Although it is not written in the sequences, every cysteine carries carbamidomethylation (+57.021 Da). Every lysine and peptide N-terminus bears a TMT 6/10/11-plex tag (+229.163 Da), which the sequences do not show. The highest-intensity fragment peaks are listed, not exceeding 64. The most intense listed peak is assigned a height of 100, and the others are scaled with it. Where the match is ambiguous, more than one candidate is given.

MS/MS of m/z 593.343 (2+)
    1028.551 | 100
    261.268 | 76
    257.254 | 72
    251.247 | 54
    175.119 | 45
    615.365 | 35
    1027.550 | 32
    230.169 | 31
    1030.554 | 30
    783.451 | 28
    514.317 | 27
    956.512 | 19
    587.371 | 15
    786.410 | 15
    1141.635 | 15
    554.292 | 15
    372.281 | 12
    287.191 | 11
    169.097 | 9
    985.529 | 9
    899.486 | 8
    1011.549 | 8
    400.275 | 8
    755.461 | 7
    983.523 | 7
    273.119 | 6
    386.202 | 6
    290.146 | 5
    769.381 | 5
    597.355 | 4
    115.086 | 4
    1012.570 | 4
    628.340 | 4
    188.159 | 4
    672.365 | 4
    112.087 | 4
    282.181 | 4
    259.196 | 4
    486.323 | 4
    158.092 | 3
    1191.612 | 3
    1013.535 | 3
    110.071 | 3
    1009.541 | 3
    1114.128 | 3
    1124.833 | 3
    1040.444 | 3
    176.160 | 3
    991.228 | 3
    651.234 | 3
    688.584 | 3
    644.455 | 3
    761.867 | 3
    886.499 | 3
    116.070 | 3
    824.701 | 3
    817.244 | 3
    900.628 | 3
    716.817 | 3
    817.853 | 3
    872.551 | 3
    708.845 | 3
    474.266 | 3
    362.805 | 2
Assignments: 175.119: y(1) | 290.146: y(2) | 474.266: y(4) | 672.365: y(6) | 786.410: y(7) | 899.486: y(8) | 287.191: b(1) | 400.275: b(2) | 514.317: b(3) | 615.365: b(4) | 783.451: b(6) | 158.092: y(1)-17 | 273.119: y(2)-17 | 386.202: y(3)-17 | 554.292: y(5)-17 | 769.381: y(7)-17 | 597.355: b(4)-18 | 259.196: a(1) | 372.281: a(2) | 486.323: a(3) | 587.371: a(4) | 755.461: a(6) | 282.181: internal PAL | 112.087: imm R-17 | 230.169: whole tag
Candidate sequences:
#1 GINTPALDR: 99%
PTMs: only the fixed ones; Elemental formula: C48[13C]4H89N14[15N]O16; Theoretical neutral mass: 1184.6716 Da; Intensity explained: 38%; Bonds covered: 8 of 8; Protein: H(+)-transporting two-sector ATPase (MGAL_10B024598, A0A8B6EUI4); Order not fixed by the main ion series: none

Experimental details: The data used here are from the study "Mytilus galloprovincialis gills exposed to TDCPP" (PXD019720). Organism: Mytilus galloprovincialis. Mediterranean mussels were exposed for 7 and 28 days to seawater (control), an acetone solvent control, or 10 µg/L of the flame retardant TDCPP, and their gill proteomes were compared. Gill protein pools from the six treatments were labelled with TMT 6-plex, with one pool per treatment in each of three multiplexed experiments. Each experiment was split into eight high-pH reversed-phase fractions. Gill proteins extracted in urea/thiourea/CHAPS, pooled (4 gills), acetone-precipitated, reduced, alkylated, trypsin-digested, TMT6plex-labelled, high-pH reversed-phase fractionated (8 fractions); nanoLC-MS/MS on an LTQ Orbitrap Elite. Experimental condition: run type: fraction series; material: gills; mixed conditions: control, solvent control (acetone) and TDCPP 10 µg/L at 7 and 28 days; extract: high pH reversed-phase peptide fraction; fraction: fraction 4. enzyme=trypsin. Measured on LTQ Orbitrap Elite.